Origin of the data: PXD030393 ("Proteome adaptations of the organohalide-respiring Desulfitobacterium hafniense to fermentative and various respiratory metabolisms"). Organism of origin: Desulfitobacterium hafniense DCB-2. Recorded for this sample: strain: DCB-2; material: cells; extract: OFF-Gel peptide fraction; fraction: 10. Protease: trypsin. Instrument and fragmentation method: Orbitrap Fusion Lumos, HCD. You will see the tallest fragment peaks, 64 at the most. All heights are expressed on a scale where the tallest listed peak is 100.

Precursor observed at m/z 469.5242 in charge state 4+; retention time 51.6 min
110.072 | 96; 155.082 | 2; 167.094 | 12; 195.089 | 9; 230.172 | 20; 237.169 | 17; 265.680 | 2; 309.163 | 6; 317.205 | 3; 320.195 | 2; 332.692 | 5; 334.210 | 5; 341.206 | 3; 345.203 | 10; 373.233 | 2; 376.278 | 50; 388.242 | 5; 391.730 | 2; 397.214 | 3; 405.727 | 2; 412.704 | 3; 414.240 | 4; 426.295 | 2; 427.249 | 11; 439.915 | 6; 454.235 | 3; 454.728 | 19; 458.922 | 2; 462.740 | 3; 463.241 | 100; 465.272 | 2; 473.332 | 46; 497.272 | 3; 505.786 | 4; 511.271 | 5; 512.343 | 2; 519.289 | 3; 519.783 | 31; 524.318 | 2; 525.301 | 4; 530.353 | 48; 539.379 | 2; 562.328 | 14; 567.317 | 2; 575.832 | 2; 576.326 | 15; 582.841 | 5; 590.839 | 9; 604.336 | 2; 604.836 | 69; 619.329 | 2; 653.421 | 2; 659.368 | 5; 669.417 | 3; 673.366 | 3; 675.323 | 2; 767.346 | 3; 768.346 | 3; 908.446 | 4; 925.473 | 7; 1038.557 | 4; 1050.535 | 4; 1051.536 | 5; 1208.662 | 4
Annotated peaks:
- 110.072: imm. H
- 155.082: int(GP)
- 167.094: int(GH-CO)
- 195.089: int(GH)
- 230.172: intact tag
- 237.169: y2++
- 265.680: y3++
- 309.163: b6+++
- 317.205: b1
- 332.692: b4-NH3++
- 334.210: y4++
- 341.206: b4++
- 376.278: y1
- 388.242: b2
- 397.214: b5-NH3++
- 405.727: b5++
- 454.235: b6-H2O++
- 454.728: b6-NH3++
- 463.241: b6++
- 465.272: parent-NH3++++
- 473.332: y2
- 511.271: b7-NH3++
- 512.343: y3-H2O
- 519.783: b7++
- 524.318: y8-H2O++
- 525.301: b3
- 530.353: y3
- 567.317: b8-H2O++
- 576.326: b8++
- 604.836: b9++
- 673.366: b10++
- 908.446: b6-NH3
- 925.473: b6
- 1038.557: b7
- 1208.662: b9
Possible identities:
#1 (+229.16)-SAHREDLIGHGPK(+229.16): firm
Elemental formula: C76[13C]8H137N23[15N]2O23
Precursor error: +7.9 ppm
Intensity explained: 83%
Protein: Radical SAM domain protein (Dhaf_3126, B8G088)
Position in protein: 582-594
Protein's organism: Desulfitobacterium hafniense
Measured neutral mass: 1874.068 Da
Order not shown by the fragments: none